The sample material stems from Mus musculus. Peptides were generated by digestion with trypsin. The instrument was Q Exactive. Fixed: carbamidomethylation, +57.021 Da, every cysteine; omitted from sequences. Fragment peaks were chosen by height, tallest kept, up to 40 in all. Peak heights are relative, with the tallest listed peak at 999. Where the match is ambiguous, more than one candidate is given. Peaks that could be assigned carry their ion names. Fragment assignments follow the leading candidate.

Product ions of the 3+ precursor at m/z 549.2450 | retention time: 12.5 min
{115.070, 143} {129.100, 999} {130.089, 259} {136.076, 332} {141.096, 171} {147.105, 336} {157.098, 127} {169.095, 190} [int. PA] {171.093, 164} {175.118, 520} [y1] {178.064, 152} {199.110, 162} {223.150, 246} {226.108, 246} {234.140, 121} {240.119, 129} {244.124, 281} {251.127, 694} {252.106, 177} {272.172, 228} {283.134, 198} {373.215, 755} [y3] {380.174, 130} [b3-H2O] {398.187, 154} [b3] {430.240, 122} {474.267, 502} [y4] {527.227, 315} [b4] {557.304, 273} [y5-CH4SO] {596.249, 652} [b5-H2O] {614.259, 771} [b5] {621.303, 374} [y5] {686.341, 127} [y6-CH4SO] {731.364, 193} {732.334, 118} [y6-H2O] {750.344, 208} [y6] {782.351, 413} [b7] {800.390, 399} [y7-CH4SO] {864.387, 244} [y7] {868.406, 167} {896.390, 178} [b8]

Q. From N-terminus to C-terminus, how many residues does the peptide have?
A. Peptide length = 14 residues.

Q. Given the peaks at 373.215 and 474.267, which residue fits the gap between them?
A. A gap of 101.052 fits threonine (T), residue mass 101.048.

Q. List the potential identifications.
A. HLM(+15.99)ESPANEM(+15.99)TPTR
Posterior probability: 99%

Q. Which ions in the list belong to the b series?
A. b3, b4, b5, b7 and b8.

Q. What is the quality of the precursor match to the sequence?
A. By calculation the m/z is 549.2485, which means an error of -6.3 ppm.

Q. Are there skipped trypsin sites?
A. No, none.

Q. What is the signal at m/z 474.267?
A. m/z 474.267, ion y4, the last 4 residues (TPTR), charge 1+.